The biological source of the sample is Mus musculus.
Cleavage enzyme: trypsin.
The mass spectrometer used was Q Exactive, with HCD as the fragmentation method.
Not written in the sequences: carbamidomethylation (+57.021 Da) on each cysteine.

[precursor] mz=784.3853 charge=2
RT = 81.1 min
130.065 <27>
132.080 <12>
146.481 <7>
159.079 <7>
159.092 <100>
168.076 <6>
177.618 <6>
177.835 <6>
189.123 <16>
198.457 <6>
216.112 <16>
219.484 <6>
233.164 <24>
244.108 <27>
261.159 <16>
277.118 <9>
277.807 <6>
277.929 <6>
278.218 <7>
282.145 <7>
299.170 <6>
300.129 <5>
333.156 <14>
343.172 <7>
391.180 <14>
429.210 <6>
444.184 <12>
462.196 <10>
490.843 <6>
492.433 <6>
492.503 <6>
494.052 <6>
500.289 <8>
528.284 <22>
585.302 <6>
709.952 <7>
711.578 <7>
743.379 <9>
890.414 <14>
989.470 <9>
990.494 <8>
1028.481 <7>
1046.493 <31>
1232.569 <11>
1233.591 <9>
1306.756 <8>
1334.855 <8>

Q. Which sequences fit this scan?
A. QGFEPPSFVGWFLG (confidence 0.99)

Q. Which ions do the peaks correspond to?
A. 189.123 y(2)+ +LG, 333.156 b(3)+ +QGF, 462.196 b(4)+ +E, 890.414 b(8)+, 989.470 b(9)+ +V, 1046.493 b(10)+ +G, 1232.569 b(11)+ +W, 168.076 b(2)-H2O+, 444.184 b(4)-H2O+, 1028.481 b(10)-H2O+, 282.145 internal-PPS, 429.210 internal-PPSF, 528.284 internal-PPSFV, 585.302 internal-PPSFVG, 159.092 imm W

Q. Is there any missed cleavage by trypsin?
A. It has none.